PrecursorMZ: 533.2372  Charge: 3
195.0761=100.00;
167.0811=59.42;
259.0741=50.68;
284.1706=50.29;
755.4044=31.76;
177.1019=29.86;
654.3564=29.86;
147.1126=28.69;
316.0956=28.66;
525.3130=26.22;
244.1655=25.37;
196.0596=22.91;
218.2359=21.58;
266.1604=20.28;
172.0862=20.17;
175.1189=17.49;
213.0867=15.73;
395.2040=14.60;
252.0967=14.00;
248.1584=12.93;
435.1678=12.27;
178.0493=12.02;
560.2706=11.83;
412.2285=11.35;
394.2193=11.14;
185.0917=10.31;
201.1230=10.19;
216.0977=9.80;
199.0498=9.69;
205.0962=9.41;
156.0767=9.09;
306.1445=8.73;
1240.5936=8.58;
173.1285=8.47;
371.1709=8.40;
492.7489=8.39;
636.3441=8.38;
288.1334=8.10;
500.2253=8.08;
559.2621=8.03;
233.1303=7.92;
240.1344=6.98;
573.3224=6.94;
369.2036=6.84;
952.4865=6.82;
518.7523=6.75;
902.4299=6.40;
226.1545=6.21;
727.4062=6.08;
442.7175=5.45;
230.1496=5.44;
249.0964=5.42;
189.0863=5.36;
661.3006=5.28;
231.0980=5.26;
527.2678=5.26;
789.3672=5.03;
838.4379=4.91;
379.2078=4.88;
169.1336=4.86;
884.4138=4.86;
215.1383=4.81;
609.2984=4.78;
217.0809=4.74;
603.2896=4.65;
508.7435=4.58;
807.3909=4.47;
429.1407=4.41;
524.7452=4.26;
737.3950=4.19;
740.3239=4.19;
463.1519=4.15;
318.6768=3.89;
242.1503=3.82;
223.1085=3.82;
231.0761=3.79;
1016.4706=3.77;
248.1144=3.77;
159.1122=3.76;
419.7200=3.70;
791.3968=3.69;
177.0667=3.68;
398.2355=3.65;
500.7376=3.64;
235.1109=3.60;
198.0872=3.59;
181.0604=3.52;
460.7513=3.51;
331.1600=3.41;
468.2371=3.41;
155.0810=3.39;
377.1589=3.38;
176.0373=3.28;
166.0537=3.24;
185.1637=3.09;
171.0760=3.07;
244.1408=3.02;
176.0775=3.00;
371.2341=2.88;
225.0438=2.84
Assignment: EM(+15.99)GFTNM(+15.99)TEIQHK (99%)
Mods: oxidation on M2 and oxidation on M7 | Chemical formula: C66H104N18O24S2 | Precursor mass error: -0.9 ppm | Residues whose order the peaks leave open: E1-F4
Peak assignments:
  259.0741 b2-H2O+
  284.1706 y2+
  755.4044 y6+
  654.3564 y5+
  147.1126 y1+
  316.0956 b3-H2O+
  525.3130 y4+
  266.1604 y2-H2O+
  213.0867 b2-CH4SO+
  395.2040 y3-NH3+
  412.2285 y3+
  394.2193 y3-H2O+
  306.1445 int(GFT)
  636.3441 y5-H2O+
  288.1334 int(GFT-H2O)
  500.2253 y8-NH3++
  559.2621 y9++
  369.2036 y6-H2O++
  952.4865 y8-CH4SO+
  902.4299 y7+
  442.7175 y7-H2O++
  527.2678 y9-CH4SO++
  838.4379 y7-CH4SO+
  379.2078 int(IQH)
  884.4138 y7-H2O+
  508.7435 y8++
  737.3950 y6-H2O+
  318.6768 y5-H2O++
  1016.4706 y8+

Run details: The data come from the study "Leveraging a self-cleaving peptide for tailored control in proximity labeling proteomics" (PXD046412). Material from Homo sapiens was analysed. The proteins were cleaved with trypsin. The measurements were made on Q Exactive HF. Fragment peaks have been charge-reduced to 1+ wherever their charge could be determined.